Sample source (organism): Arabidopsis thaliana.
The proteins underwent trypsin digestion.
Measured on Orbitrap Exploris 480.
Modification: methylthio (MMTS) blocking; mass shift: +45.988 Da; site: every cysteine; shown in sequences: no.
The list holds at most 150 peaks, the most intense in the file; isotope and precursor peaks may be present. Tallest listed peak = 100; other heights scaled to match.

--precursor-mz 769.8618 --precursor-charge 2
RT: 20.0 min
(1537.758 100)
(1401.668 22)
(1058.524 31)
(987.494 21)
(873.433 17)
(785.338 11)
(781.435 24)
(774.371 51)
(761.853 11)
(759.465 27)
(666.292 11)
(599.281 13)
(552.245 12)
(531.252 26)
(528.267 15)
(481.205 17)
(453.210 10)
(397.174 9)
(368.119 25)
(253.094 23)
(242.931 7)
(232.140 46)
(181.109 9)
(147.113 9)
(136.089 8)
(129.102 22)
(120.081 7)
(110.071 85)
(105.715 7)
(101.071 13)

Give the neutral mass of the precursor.
First m/z − 1.00728, then × 2: 1537.709 Da.

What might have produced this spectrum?
HDDIANVGSVPSN(+0.98)GR
Match confidence: very high

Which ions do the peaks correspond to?
232.14 y(2) +GR; 531.25 y(5) +PSN(+0.98); 774.37 y(8) +GSV; 873.43 y(9) +V; 987.49 y(10) +N; 1058.52 y(11) +A; 1401.67 y(14) +DDI; 253.09 b(2) +HD; 368.12 b(3) +D; 481.21 b(4) +I; 552.25 b(5) +A; 666.29 b(6) +N; 453.21 a(4); 110.07 imm(H)

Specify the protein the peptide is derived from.
TOM1-like protein 4 (TOL4, Q6NQK0), residues 255 to 269 (shared; other genes: 4).

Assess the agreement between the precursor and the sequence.
The m/z should be 769.8633 in theory, so the error is -2.0 ppm.